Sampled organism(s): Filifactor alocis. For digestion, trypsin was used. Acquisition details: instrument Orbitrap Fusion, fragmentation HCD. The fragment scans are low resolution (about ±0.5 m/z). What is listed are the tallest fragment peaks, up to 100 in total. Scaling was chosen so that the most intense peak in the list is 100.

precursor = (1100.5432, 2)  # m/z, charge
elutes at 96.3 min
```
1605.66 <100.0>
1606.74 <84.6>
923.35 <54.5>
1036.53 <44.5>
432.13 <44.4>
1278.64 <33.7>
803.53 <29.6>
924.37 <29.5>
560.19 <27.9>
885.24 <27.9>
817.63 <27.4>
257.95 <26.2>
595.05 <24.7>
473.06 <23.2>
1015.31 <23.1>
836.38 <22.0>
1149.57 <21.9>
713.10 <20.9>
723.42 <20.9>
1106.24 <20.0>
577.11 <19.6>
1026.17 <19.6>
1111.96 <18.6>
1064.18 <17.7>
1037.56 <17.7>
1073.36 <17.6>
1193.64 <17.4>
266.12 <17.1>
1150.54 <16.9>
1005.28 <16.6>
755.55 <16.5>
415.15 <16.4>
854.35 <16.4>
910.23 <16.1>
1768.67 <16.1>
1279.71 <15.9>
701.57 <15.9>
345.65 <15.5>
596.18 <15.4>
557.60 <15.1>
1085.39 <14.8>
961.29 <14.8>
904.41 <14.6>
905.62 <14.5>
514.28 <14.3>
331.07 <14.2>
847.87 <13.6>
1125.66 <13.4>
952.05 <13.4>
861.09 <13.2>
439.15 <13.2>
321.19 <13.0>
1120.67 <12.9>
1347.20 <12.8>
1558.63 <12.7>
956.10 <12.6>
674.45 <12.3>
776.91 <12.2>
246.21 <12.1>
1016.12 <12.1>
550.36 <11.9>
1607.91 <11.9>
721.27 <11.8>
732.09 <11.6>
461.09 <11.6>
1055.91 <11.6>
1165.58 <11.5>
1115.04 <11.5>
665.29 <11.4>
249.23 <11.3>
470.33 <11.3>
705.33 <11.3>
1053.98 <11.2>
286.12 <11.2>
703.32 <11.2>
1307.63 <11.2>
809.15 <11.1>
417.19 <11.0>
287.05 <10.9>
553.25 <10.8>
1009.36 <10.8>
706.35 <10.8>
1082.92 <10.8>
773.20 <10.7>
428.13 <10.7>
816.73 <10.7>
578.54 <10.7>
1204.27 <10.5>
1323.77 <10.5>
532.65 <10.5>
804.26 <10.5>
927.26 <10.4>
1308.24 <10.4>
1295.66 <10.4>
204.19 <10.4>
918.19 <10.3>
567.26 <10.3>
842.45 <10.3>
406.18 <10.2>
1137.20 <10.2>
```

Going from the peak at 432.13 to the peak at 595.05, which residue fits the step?
Measured gap 162.92 versus residue mass 163.06: a match to tyrosine (Y).

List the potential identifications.
SSEQYPTEEIISLYSQVAR
How sure: firm

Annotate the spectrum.
246.21 → y2
286.12 → b3-H2O
415.15 → b4-NH3
432.13 → b4
473.06 → y4
560.19 → y5
577.11 → b5-H2O
595.05 → b5
705.33 → y6-H2O
723.42 → y6
803.53 → y14^2+
836.38 → y7
923.35 → y8
924.37 → y8 isotope
1036.53 → y9
1037.56 → y9 isotope
1149.57 → y10
1150.54 → y10 isotope
1278.64 → y11
1279.71 → y11 isotope
1605.66 → y14
1606.74 → y14 isotope